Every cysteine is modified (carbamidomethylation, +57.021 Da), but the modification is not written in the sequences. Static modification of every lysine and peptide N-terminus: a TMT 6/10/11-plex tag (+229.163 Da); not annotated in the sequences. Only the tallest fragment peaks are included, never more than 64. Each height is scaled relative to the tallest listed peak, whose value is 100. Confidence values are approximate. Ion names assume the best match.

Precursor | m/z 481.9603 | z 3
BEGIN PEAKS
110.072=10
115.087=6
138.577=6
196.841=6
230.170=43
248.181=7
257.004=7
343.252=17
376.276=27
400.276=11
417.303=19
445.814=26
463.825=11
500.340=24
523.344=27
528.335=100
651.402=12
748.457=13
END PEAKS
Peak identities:
- 376.276: y1 +K
- 523.344: y2 +F
- 651.402: y3 +Q
- 748.457: y4 +P
- 343.252: b1 +I
- 400.276: b2 +G
- 528.335: b3 +Q
- 500.340: a3
- 230.170: cleaved tag
Likeliest peptide: IGQPAPQFK, probability 99%
Elemental formula: C62[13C]8H112N14[15N]2O16
Precursor mass error: -4.2 ppm
Share of listed intensity explained: 74%
Backbone bonds with an ion: 7 of 8
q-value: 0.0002
From protein: Peroxiredoxin-1 (prdx2, Q6DGJ6)
Protein's organism: Danio rerio
Stretches of unproven order: P4-A5

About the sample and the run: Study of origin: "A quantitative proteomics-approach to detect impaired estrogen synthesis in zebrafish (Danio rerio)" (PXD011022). The sample was sourced from Danio rerio. Proteins were cut into peptides with trypsin. What were the spectra measured on? Q Exactive.